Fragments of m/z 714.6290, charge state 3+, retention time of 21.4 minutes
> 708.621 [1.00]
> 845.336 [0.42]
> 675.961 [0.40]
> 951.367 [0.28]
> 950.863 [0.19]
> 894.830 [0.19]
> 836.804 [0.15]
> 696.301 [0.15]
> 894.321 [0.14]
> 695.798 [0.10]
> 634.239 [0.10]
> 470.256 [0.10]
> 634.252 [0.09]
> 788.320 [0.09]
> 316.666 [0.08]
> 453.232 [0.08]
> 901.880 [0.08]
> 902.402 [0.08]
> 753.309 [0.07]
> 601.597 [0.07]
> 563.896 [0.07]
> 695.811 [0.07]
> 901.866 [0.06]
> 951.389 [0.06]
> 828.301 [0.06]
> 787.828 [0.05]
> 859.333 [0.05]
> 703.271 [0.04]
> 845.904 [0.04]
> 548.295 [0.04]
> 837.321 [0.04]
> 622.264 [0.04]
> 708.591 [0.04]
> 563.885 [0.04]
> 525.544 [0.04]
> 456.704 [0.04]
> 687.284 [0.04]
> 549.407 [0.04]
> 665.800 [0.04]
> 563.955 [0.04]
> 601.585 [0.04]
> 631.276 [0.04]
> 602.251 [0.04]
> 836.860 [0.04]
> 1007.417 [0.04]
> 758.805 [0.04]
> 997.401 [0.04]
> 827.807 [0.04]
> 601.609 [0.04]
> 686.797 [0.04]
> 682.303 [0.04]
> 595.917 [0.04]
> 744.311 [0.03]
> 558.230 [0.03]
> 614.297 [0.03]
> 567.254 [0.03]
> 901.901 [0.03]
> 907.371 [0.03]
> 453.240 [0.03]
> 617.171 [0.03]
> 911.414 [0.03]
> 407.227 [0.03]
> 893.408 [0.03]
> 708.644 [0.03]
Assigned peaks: {"453.232": "b4-NH3", "470.256": "b4", "558.230": "y9-NH3 2+", "614.297": "y5-NH3", "622.264": "y10-H2O 2+", "631.276": "y10 2+", "686.797": "y11-H2O 2+", "687.284": "y11-NH3 2+", "695.798": "y11 2+", "696.301": "y11 2+ iso1", "708.621": "precursor-H2O 3+", "744.311": "y12-H2O 2+", "753.309": "y12 2+", "787.828": "y13-H3PO4 2+", "827.807": "y13-H2O 2+", "828.301": "y13-NH3 2+", "836.804": "y13 2+", "845.336": "y14-H3PO4 2+", "894.321": "y14 2+", "894.830": "y14 2+ iso1", "901.880": "y15-H3PO4 2+", "950.863": "y15 2+", "951.367": "y15 2+ iso1", "1007.417": "y16 2+"}
Proposed sequence: QLLDS[Phospho]DEEQEEDEGRNR
Posterior probability: 90%
Formula: C80H129N26O41P | Calculated monoisotopic mass: 2140.8546 Da | Matched intensity: 60% | Bonds covered: 7 of 16 | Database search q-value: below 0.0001 | Protein: Protein timeless homolog (TIMELESS, Q9UNS1) | Position in protein: 1169-1185 | Neutral mass: 2140.865 Da

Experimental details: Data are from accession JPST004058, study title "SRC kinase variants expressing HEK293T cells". This one is from Homo sapiens. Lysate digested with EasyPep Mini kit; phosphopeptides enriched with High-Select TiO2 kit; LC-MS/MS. Conditions of this sample: strain: HEK293T; material: cell lysate; extract: TiO2 phosphopeptide enrichment. The proteins underwent trypsin digestion.